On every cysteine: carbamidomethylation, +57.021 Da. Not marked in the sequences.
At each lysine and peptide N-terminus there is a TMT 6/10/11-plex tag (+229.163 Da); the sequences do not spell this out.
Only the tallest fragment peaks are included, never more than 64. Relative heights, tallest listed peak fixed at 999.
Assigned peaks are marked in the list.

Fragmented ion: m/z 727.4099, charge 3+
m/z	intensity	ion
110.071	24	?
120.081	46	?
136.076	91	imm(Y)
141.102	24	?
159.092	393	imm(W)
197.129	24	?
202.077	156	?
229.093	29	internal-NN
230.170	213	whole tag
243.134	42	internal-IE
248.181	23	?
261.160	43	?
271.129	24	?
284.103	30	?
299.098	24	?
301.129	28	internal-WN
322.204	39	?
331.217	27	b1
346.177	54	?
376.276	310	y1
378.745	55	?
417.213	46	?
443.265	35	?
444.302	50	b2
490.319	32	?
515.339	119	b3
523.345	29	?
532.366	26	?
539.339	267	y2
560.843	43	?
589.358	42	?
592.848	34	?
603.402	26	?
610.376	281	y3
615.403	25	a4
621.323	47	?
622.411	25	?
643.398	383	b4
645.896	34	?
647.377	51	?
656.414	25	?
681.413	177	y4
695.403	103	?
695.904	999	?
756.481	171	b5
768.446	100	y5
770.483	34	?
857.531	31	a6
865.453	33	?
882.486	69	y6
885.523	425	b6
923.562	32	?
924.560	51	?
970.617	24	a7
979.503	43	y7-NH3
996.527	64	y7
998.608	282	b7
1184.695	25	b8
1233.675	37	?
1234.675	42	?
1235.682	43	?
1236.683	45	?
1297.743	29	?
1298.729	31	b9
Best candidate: TLAQIELWNNSAAYK
Assignment confidence: high
Modifications: only the fixed ones; Formula: C94[13C]8H160N22[15N]2O28; Calculated monoisotopic mass: 2179.2043 Da; Precursor mass error: +1.6 ppm; Peptide ends: one end was not made by the enzyme

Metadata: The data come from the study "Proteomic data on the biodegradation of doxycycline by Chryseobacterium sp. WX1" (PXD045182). The origin of the sample is Chryseobacterium sp. P567. Conditions of this sample: strain: WX1; material: cells; time: 24 h; medium: doxycycline degradation medium. The proteins underwent trypsin digestion. Fragmentation by HCD; spectra measured on Orbitrap Exploris 480.